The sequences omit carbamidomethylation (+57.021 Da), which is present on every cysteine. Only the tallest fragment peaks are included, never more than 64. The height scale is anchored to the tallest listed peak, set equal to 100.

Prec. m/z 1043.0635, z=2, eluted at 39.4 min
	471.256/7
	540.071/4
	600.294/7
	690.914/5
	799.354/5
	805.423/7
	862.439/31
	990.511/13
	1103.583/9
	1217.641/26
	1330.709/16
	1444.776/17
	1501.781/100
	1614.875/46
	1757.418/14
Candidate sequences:
- ALTNAIGNLNLQGPYADALR (high)
Modified residues: none
Molecular formula: C91H149N27O29
Error: +5.3 ppm
Matched intensity: 89%
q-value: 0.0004
Precursor neutral mass: 2084.112 Da
Fragment assignments:
b5	471.26
y7	805.42
y8	862.44
y9	990.51
y10	1103.58
y11	1217.64
y12	1330.71
y13	1444.78
y14	1501.78
y15	1614.88

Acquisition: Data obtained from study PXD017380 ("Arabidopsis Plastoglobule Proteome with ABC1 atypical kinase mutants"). Sample species: Arabidopsis thaliana. Sample conditions: strain: Col-0; time: 2.5 weeks growth; medium: soil, 16 hour photoperiod. enzyme=trypsin. For these measurements the instrument was Q Exactive.